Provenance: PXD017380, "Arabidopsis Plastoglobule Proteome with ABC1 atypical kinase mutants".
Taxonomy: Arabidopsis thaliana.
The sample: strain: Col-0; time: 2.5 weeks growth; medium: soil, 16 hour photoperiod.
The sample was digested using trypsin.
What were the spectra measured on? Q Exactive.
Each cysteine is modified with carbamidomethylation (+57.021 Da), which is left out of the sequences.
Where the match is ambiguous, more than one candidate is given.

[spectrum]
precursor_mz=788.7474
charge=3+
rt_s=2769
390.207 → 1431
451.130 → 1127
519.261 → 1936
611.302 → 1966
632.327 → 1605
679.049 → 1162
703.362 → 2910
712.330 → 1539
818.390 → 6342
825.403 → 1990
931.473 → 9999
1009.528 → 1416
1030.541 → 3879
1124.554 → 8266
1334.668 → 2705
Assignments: 632.327 y5 | 703.362 y6 +A | 818.390 y7 +D | 931.473 y8 +I | 1030.541 y9 +V | 825.403 b8 | 1009.528 b10 +LA | 1124.554 b11 +D
Best hit: GPVLDDDILADPLVIDAIENEK (0.45); GPVLDDDIIADPLVIDAIENEK (0.45)
Precursor neutral mass: 2363.220 Da